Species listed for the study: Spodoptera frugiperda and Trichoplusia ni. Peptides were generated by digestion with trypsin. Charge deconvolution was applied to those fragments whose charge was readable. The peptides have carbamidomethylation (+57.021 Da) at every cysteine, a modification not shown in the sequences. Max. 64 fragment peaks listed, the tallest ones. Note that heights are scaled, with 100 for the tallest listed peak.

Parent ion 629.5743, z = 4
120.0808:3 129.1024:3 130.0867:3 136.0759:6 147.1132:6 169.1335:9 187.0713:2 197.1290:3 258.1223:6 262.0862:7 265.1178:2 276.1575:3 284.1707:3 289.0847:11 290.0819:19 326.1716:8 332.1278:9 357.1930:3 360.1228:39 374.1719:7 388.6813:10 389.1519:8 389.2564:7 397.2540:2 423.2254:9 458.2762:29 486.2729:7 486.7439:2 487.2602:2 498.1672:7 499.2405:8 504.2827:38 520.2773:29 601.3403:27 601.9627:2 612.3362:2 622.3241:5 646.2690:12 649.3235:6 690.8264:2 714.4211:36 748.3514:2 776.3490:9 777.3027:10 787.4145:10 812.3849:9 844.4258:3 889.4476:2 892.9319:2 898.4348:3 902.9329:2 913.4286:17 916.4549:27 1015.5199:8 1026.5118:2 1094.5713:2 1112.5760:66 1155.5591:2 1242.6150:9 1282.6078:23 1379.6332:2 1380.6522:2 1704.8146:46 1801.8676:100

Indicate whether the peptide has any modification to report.
No, none to report.

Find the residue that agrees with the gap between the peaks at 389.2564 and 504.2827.
The spacing of 115.0263 matches aspartate (D), whose residue mass is 115.0269.

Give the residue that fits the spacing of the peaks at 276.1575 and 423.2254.
The distance between the peaks is 147.0679, which fits the residue mass of phenylalanine (F), 147.0684.

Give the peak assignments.
147.1132 (y1), 276.1575 (y2), 423.2254 (y3), 520.2773 (y4), 649.3235 (y5), 812.3849 (y6), 913.4286 (y7), 1026.5118 (y8), 1155.5591 (y9), 1704.8146 (y14), 1801.8676 (y15), 389.2564 (b3), 504.2827 (b4), 601.3403 (b5), 714.4211 (b6), 129.1024 (y1-18), 130.0867 (y1-17), 892.9319 (y15-17^2), 486.2729 (b4-18), 487.2602 (b4-17), 265.1178 (TY internal), 326.1716 (IDP internal), 374.1719 (EPF internal), 120.0808 (immonium F), 136.0759 (immonium Y)

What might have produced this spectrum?
KFIDPLPPIDHSEITYEPFEK, firm

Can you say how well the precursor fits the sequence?
Using the theoretical m/z of 629.5743, one obtains an error of -0.1 ppm.

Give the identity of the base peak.
The signal at m/z 1801.8676 corresponds to y15, namely the last 15 residues (PPIDHSEITYEPFEK), charge 1+.